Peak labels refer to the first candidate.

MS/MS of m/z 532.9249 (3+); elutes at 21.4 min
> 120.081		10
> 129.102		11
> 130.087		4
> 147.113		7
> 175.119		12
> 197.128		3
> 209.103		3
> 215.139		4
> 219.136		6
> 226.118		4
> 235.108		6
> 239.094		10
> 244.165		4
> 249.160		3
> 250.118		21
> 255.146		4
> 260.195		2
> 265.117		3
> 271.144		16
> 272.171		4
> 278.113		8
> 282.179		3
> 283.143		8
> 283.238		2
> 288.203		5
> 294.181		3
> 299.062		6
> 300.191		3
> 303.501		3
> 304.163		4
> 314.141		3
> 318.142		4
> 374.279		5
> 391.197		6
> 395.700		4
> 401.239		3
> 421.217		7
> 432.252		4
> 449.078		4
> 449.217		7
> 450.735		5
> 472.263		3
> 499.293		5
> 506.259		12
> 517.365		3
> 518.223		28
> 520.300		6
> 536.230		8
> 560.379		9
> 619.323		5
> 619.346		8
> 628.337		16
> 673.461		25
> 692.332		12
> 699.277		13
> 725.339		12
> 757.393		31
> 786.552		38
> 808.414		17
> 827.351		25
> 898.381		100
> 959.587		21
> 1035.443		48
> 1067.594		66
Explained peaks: 120.081 imm. F | 175.119 y_1 | 197.128 b_2-18 | 215.139 b_2 | 518.223 y_8^2+ | 536.230 y_4 | 827.351 y_6 | 898.381 y_7 | 1035.443 y_8
Call: LTSFLHAQYC[Carbamidomethyl]SNR
Confidence: confident
Mods: carbamidomethylation on C10
Error: +0.9 ppm
Share of listed intensity explained: 32%
Backbone bonds with an ion: 6 of 12
Protein match: ABC transporter domain-containing protein (CHLRE_15g637761v5, A0A2K3CWL4)
Taxon: Chlamydomonas reinhardtii
Order not fixed by the main ion series: L1-T2, S3-L5, Q8-Y9, C10-N12

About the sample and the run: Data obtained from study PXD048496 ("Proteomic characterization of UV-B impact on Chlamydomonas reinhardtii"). Material from Chlamydomonas reinhardtii was analysed. The study examines how UV-B exposure changes the proteome of the green alga Chlamydomonas reinhardtii, with attention to photoprotection and light-harvesting complex proteins. Cells were exposed to UV-B or kept under a UV-B-blocking filter, both under dim white light, for 16 h, in three biological replicates each. Cleavage enzyme: trypsin. Instrument for these spectra: Q Exactive HF.